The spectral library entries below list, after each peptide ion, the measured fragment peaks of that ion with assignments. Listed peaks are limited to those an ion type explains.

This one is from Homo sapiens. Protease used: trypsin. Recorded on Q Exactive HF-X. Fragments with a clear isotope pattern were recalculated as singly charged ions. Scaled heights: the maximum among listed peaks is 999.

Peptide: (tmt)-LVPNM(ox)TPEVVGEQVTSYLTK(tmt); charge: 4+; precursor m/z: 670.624
101.0712	130	immonium Q
102.0552	133	immonium E
136.0761	669	immonium Y
187.0719	78	internal-GE
199.1084	91	internal-TP
212.1036	76	internal-PN
227.1033	236	internal-PE
230.1710	999	cleaved tag
315.1306	83	internal-GEQ
315.2604	106	a1
326.1720	187	internal-PEV
343.2553	325	b1
376.2769	603	y1
442.3240	562	b2
477.3248	558	y2
590.4095	264	y3
653.4209	350	b4
736.4574	91	b5-64
753.4733	95	y4
800.4559	199	b5
840.5069	96	y5
901.5042	114	b6
941.5540	74	y6
1109.5887	86	b8-18
1208.6570	111	b9-18
How sure: 99%